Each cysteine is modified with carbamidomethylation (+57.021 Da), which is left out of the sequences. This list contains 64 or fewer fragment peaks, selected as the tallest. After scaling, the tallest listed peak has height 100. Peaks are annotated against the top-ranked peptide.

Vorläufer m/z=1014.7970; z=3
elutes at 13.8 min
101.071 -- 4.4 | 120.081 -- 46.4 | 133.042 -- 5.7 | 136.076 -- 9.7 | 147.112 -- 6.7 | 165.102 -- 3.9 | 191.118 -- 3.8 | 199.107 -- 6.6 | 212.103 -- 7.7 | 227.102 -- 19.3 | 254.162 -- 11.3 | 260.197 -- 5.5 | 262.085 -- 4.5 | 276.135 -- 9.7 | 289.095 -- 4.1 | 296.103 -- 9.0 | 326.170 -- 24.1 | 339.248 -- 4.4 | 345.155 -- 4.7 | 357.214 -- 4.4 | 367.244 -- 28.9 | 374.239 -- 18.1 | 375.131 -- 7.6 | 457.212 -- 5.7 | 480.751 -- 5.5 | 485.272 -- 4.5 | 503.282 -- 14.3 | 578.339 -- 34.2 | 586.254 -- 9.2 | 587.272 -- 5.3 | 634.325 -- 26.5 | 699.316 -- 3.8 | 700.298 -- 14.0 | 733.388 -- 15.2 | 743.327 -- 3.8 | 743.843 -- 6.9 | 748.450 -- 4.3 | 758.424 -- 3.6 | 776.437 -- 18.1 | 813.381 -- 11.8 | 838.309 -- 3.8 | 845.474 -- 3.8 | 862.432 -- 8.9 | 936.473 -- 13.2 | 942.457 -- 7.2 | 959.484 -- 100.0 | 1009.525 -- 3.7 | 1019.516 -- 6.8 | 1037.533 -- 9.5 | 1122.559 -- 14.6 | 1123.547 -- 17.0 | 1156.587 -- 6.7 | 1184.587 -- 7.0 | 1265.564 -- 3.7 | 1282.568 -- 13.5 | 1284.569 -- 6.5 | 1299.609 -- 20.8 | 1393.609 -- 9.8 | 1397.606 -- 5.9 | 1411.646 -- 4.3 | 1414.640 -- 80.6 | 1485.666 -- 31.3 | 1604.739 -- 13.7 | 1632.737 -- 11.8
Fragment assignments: y1 at 147.112 | y2 at 260.197 | y3 at 374.239 | y4 at 503.282 | y5 at 634.325 | y6 at 733.388 | y7 at 862.432 | y8 at 959.484 | y9 at 1122.559 | y10 at 1282.568 | b2 at 254.162 | b3 at 367.244 | b5 at 578.339 | b7 at 776.437 | b8 at 936.473 | b10 at 1184.587 | b11 at 1299.609 | b12 at 1414.640 | b13 at 1485.666 | b14 at 1632.737 | y3-NH3 at 357.214 | y4-H2O at 485.272 | y8-NH3 at 942.457 | y10-NH3 at 1265.564 | y11-NH3 at 1393.609 | b7-H2O at 758.424 | b9-H2O at 1019.516 | b12-NH3 at 1397.606 | b12-NH3^2+ at 699.316 | a3 at 339.248 | a7 at 748.450 | a10 at 1156.587 | a14 at 1604.739 | int(PT) at 199.107 | int(PN) at 212.103 | int(PE) at 227.102 | int(TC) at 262.085 | int(FQ) at 276.135 | int(QC) at 289.095 | int(PEV) at 326.170 | int(MEN) at 375.131 | int(PEVM) at 457.212 | int(PEVME) at 586.254 | int(PEVMEN) at 700.298 | imm Q at 101.071 | imm F at 120.081 | imm C(cam) at 133.042 | imm Y at 136.076
What it could be:
1) RPIPNPTCTFDDAFQCYPEVMENIK: 99%
Formula: C133H200N34O42S3
Backbone bonds with an ion: 20 of 24
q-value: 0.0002
Order not shown by the fragments: R1-P2, P4-N5, P6-T7, T9-F10

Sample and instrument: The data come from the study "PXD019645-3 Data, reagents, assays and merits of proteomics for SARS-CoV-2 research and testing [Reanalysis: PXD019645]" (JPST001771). Proteins were subjected to digestion with trypsin. Instrument used: Orbitrap Fusion Lumos.